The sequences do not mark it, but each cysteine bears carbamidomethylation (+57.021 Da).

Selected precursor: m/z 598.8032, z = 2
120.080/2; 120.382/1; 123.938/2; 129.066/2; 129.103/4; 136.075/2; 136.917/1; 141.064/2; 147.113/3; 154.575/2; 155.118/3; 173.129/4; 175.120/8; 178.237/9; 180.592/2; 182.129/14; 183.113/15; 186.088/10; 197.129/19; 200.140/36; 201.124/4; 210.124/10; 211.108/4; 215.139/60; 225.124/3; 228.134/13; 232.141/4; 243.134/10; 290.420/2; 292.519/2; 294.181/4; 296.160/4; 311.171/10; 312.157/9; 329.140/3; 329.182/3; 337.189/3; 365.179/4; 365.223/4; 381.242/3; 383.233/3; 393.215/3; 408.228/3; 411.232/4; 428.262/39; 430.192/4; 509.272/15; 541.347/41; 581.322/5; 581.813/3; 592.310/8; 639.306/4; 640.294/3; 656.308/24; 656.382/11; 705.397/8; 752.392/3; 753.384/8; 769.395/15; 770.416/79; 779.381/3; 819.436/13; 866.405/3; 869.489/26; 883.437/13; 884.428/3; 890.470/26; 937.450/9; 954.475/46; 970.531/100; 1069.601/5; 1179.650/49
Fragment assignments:
* 147.113 = y(1)
* 294.181 = y(2)
* 408.228 = y(3)
* 509.272 = y(4)
* 656.308 = y(5)
* 769.395 = y(6)
* 883.437 = y(7)
* 954.475 = y(8)
* 243.134 = b(2)
* 129.103 = y(1)-H2O
* 592.310 = y(5)-CH4SO
* 705.397 = y(6)-CH4SO
* 819.436 = y(7)-CH4SO
* 866.405 = y(7)-NH3
* 890.470 = y(8)-CH4SO
* 937.450 = y(8)-NH3
* 225.124 = b(2)-H2O
* 296.160 = b(3)-H2O
* 215.139 = a(2)
* 120.080 = imm. F
Candidate peptides:
1. EIANIM(ox)TNFK (confidence 99%)
Chemical formula: C52H85N13O17S | Calculated monoisotopic mass: 1195.5907 Da | Backbone bonds with an ion: 8 of 9 | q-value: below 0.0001 | Neutral mass: 1195.592 Da | Order not shown by the fragments: E1-I2

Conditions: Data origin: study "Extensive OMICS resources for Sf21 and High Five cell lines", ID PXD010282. The study covers Spodoptera frugiperda and Trichoplusia ni. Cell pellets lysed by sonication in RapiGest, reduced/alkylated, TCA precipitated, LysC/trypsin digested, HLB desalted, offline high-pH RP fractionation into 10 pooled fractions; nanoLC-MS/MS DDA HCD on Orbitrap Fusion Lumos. Experimental condition: strain: High Five; material: cells; extract: tryptic peptides, high pH reversed-phase prefractionated; method: MaxQuant Andromeda peak list, HCD FTMS. Proteins were digested with trypsin. Multiply charged fragments may be listed at their singly charged m/z, since the data were charge-deconvoluted.